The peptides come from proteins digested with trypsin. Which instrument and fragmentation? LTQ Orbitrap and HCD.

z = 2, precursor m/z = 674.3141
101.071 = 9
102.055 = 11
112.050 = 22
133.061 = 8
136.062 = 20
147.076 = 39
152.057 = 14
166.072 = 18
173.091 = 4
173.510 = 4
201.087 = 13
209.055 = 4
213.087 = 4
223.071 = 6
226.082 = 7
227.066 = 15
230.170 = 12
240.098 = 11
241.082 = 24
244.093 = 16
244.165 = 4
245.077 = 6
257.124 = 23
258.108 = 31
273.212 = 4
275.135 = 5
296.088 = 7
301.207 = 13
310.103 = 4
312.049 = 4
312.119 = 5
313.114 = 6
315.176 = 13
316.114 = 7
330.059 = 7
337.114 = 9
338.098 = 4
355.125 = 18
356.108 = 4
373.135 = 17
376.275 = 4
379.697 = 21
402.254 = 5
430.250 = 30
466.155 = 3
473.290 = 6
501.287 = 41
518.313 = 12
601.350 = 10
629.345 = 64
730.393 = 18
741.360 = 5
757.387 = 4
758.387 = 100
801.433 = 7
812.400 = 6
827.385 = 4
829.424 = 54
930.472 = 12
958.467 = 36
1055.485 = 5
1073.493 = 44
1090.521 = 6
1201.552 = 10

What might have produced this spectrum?
#1 [+229.1629]-AEAQEAEDQQ: 0.99

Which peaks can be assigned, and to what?
147.076: y_1 +Q
275.135: y_2 +Q
301.207: b_1 +[+229.1629]-A
430.250: b_2 +E
501.287: b_3 +A
629.345: b_4 +Q
758.387: b_5 +E
829.424: b_6 +A
958.467: b_7 +E
1073.493: b_8 +D
1201.552: b_9 +Q
257.124: y_2-H2O
258.108: y_2-NH3
373.135: y_3-NH3
741.360: b_5-NH3
812.400: b_6-NH3
1055.485: b_8-H2O
273.212: a_1
402.254: a_2
473.290: a_3
601.350: a_4
730.393: a_5
801.433: a_6
930.472: a_7
173.091: int EA-CO
201.087: int EA
227.066: int ED-H2O
244.093: int DQ
245.077: int ED
316.114: int AED
101.071: imm. Q
102.055: imm. E
230.170: cleaved tag

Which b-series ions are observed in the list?
b1, b2, b3, b4, b5, b6, b7, b8 and b9.

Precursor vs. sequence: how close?
Error in ppm: -1.2 (calculated m/z 674.3149).